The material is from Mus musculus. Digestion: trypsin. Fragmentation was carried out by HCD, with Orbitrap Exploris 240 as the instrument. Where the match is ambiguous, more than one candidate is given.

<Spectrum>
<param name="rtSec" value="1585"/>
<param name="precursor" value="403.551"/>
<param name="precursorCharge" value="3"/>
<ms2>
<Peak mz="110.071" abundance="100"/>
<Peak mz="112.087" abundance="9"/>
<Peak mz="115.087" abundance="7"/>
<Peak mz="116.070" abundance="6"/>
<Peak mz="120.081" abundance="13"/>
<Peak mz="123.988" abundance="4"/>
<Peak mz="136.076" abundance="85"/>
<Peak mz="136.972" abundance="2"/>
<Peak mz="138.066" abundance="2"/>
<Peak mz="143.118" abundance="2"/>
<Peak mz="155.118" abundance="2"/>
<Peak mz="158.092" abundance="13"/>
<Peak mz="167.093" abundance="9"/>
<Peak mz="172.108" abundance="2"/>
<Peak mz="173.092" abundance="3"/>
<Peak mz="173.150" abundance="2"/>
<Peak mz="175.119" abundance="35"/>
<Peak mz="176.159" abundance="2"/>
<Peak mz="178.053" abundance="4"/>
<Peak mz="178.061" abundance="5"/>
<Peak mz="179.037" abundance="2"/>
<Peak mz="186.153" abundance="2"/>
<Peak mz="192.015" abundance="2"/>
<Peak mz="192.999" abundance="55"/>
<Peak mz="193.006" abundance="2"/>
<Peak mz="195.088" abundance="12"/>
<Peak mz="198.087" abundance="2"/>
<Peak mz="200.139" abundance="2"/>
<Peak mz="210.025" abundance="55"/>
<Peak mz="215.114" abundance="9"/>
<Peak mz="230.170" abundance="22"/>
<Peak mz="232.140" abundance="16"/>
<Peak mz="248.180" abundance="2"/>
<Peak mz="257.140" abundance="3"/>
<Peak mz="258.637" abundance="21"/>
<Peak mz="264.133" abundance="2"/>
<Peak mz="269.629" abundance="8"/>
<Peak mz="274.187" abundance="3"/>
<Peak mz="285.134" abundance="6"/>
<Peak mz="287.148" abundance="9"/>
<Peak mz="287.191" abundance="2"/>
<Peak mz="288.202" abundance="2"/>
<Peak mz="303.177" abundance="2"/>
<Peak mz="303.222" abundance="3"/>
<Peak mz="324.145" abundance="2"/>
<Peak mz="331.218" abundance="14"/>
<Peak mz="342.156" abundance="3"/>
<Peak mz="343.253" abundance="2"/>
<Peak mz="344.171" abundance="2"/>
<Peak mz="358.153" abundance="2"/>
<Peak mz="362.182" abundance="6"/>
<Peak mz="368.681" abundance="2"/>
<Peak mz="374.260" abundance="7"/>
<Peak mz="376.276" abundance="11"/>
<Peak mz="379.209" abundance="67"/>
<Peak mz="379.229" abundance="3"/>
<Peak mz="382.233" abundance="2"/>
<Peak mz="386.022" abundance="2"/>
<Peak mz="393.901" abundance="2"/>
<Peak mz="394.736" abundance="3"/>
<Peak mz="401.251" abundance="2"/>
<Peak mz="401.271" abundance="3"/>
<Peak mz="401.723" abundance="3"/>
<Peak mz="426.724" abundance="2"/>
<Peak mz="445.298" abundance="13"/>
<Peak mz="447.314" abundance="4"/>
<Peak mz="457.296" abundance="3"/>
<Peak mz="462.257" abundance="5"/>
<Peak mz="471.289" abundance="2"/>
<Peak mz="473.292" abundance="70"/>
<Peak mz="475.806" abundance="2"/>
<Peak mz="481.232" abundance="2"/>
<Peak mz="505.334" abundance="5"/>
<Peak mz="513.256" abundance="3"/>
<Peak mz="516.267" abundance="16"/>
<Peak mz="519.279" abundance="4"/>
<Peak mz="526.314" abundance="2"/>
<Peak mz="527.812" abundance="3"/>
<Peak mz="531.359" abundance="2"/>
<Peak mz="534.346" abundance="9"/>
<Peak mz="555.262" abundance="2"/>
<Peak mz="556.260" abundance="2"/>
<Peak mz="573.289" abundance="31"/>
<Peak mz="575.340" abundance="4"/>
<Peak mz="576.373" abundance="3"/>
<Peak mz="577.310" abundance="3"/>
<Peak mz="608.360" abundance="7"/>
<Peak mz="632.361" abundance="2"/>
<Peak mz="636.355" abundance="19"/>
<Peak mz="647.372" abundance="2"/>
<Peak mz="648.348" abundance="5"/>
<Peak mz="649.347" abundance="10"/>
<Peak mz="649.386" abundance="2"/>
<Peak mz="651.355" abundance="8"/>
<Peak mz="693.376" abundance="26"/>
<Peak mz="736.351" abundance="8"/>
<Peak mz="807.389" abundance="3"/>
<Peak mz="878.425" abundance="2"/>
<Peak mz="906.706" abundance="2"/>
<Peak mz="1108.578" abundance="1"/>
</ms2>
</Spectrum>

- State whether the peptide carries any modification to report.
  Modified: yes (a TMT 6/10/11-plex tag on the N-terminus).

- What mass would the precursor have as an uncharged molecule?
  By the relation M = (m/z − 1.00728) × 3, M is 1207.631 Da.

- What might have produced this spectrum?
  - (+229.16)-TAAYGHFGR	near certain

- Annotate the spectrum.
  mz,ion
110.071,imm(H)
112.087,imm(R-NH3)
120.081,imm(F)
136.076,imm(Y)
158.092,y1-NH3+
167.093,int(GH-CO)
175.119,y1+
195.088,int(GH)
215.114,y2-NH3+
230.170,cleaved tag
232.140,y2+
257.140,int(HF-CO)
258.637,y4++
285.134,int(HF)
287.148,y5++
303.222,a1+
331.218,b1+
342.156,int(GHF)
358.153,int(YGH)
362.182,y3-NH3+
368.681,y6++
374.260,a2+
379.209,y3+
445.298,a3+
473.292,b3+
516.267,y4+
556.260,y5-NH3+
573.289,y5+
608.360,a4+
636.355,b4+
693.376,b5+
736.351,y6+
807.389,y7+
878.425,y8+

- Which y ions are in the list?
  y1, y2, y3, y4, y5, y6, y7 and y8.

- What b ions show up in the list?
  b1, b3, b4 and b5.

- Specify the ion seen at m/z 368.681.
  That peak, m/z 368.681, is y6++: the last 6 residues (YGHFGR), charge 2+.

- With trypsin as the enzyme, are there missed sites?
  Zero missed sites.